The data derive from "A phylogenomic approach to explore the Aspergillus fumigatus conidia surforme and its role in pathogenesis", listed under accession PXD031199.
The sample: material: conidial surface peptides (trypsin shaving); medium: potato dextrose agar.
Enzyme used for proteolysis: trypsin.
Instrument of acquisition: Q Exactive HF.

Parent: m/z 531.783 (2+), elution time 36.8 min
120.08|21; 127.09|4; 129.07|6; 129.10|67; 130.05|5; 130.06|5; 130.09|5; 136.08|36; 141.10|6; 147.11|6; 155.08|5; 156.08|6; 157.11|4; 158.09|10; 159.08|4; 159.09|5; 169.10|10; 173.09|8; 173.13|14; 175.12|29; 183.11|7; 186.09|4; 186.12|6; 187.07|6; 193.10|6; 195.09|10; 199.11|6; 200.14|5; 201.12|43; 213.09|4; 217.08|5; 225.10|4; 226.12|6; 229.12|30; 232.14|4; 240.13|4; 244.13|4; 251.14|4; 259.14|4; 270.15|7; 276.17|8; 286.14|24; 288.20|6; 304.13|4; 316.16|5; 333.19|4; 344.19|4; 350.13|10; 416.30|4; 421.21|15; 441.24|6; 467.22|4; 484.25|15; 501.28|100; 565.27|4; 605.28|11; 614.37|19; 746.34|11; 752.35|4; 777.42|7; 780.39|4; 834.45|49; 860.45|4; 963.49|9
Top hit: VEGYIPATGR - 99%
Calculated mass: 1061.5506 Da | Explained intensity: 59% | Bond coverage: 8 of 9 | Order not fixed by the main ion series: P6-A7
Peak annotations:
- y1, 175.12
- y2, 232.14
- y3, 333.19
- y5, 501.28
- y5^2+, 251.14
- y6, 614.37
- y7, 777.42
- y8, 834.45
- y9, 963.49
- b2, 229.12
- b3, 286.14
- y1-H2O, 157.11
- y1-NH3, 158.09
- y3-NH3, 316.16
- y5-NH3, 484.25
- a2, 201.12
- int(PA-CO), 141.10
- int(AT-H2O), 155.08
- int(TG), 159.08
- int(PA), 169.10
- int(AT), 173.09
- int(EG), 187.07
- int(PAT), 270.15
- int(EGY), 350.13
- immonium Y, 136.08